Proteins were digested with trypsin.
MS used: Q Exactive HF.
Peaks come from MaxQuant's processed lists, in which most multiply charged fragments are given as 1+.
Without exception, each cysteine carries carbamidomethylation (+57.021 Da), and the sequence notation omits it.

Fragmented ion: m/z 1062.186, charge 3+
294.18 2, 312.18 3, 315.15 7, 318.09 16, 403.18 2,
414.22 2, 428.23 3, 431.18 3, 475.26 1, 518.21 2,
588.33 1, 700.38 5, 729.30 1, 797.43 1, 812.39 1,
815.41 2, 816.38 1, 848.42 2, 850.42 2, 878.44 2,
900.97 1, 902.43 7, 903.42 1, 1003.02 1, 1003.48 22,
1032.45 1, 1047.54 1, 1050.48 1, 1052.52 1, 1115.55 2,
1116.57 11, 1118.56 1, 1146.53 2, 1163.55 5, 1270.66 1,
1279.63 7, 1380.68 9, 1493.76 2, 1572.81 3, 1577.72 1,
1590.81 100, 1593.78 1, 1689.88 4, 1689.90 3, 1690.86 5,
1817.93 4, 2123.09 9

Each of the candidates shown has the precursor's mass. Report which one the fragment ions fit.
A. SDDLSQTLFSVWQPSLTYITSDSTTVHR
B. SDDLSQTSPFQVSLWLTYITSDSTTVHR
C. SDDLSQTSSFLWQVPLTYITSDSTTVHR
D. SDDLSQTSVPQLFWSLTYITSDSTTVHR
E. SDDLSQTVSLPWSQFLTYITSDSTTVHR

The answer is C.

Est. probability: 99%
Fragment matches: y(2) 312.18 | internal WQ 315.15 | b(3) 318.09 | a(4) 403.18 | internal LWQ 428.23 | b(4) 431.18 | internal PLTY 475.26 | b(5) 518.21 | y(6) 700.38 | b(7)-H2O 729.30 | y(7) 815.41 | y(8) 902.43 | y(9) 1003.48 | y(10) 1116.57 | y(11) 1279.63 | y(12) 1380.68 | y(13) 1493.76 | y(14)-H2O 1572.81 | b(14)-NH3 1577.72 | y(14) 1590.81 | y(15) 1689.88 | y(16) 1817.93